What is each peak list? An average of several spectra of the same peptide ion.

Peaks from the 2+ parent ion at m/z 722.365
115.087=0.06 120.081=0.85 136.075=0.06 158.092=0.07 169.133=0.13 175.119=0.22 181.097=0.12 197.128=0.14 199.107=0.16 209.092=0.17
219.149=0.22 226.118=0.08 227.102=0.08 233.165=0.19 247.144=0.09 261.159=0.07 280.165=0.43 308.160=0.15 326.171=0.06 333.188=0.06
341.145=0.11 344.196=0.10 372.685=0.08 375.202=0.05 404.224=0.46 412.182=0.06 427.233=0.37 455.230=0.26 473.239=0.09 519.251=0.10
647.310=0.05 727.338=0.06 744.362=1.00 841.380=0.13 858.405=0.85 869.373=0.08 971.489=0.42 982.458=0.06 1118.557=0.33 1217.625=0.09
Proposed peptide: EPVFINPQDASAR
Reliability: very strong
Close rivals: none found
Mods: none
Molecular formula: C63H98N18O21
Monoisotopic mass: 1442.7154 Da
Share of listed intensity explained: 86%
Source protein: Trimethylamine-N-oxide reductase 1 (torA, P33225)
Species: Escherichia coli
Order taken from the database: E1-P2, S11-A12
Annotation: {"744.362": "y7", "858.405": "y8", "120.081": "immonium F", "404.224": "y4", "971.489": "y9", "1118.557": "y10", "455.230": "b4-18", "175.119": "y1", "219.149": "int(VF-28)", "233.165": "int(FI-28)", "209.092": "b2-18", "199.107": "a2", "308.160": "b3-18", "197.128": "int(PV)", "841.380": "y8-17", "169.133": "int(PV-28)", "341.145": "int(PQD)", "519.251": "y5", "344.196": "int(PVF)", "1217.625": "y11", "247.144": "int(VF)", "473.239": "b4", "372.685": "y7(2+)", "227.102": "b2", "226.118": "int(PQ)", "261.159": "int(FI)", "158.092": "y1-17", "727.338": "y7-17", "326.171": "b3", "333.188": "y3", "412.182": "int(PQDA)", "375.202": "int(FIN)", "647.310": "y6"}

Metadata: The sample comes from Escherichia coli. Spectra were acquired by HCD fragmentation.